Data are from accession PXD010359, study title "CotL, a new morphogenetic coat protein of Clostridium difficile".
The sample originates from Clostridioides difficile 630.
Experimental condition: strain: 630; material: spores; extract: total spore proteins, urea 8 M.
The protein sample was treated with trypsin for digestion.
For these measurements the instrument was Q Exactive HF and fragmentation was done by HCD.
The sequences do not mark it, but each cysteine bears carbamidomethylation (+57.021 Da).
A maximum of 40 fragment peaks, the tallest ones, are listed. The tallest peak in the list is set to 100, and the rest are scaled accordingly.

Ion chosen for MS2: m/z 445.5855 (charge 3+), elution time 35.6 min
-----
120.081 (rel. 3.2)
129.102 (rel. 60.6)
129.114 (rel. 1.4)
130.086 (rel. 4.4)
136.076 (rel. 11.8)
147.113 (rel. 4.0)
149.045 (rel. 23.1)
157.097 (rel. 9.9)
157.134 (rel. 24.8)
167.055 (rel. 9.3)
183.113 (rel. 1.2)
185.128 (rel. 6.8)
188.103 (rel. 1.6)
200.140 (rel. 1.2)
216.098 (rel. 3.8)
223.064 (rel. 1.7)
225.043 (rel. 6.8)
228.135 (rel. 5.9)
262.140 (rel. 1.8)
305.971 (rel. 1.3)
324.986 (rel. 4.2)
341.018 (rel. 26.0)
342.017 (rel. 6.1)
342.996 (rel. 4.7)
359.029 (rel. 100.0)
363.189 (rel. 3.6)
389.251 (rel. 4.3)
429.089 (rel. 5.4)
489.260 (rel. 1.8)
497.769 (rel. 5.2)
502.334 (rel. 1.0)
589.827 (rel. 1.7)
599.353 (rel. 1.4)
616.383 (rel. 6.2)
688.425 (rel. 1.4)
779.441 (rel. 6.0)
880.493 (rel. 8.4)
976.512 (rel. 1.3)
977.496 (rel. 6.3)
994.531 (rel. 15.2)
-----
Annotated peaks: 147.113 y1, 389.251 y3, 502.334 y4, 616.383 y5, 779.441 y6, 880.493 y7, 994.531 y8, 497.769 y8++, 589.827 y10++, 157.097 b2, 228.135 b3, 130.086 y1-NH3, 599.353 y5-NH3, 977.496 y8-NH3, 489.260 y8-NH3++, 129.102 a2, 200.140 a3, 136.076 immonium Y
Top candidate: GVAINTYNLNKK
Match confidence: 99%
Elemental formula: C59H99N17O18 | Calculated monoisotopic mass: 1333.7354 Da | Precursor mass error: -0.5 ppm | Explained intensity: 39% | Bonds covered: 9 of 11 | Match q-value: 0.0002 | Protein: Peptidase, M1 family (CD630_36520, Q181Q6) | Neutral mass: 1333.735 Da